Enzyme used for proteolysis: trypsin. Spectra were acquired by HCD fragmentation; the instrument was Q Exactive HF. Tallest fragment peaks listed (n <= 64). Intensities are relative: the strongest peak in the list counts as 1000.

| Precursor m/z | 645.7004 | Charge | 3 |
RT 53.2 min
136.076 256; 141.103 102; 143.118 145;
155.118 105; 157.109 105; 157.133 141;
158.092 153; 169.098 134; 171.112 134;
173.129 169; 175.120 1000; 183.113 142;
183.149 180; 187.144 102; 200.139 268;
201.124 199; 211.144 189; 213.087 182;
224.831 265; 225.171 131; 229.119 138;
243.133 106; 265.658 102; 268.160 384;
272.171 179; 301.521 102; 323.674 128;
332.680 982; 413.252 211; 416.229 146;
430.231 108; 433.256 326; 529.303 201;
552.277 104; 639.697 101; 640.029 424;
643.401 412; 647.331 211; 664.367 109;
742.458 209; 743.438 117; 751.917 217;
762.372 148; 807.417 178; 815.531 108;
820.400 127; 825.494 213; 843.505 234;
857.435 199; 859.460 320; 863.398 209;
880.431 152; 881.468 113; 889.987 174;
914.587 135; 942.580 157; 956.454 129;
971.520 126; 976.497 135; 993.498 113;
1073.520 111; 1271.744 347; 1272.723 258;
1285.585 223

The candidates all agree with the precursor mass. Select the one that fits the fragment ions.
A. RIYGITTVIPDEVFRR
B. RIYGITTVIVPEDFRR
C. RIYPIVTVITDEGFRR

Candidate C.

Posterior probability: 99%
Matched peaks:
ion	m/z
immonium Y	136.076
y1-H2O	157.109
y1-NH3	158.092
internal VT-CO	173.129
y1	175.120
internal VT-H2O	183.113
internal PI-CO	183.149
internal VT	201.124
internal PI	211.144
b4^2	265.658
y4^2	268.160
y5-H2O^2	323.674
y5^2	332.680
b7-H2O^2	413.252
b3-NH3	416.229
b3	433.256
p-H2O^3	639.697
p-NH3^3	640.029
b5	643.401
y5-NH3	647.331
b6	742.458
y13^2	751.917
b7-H2O	825.494
b7	843.505
y7-NH3	863.398
y7	880.431
y15-NH3^2	881.468
y15^2	889.987
a8	914.587
b8	942.580
y8-NH3	976.497
y8	993.498
b11	1271.744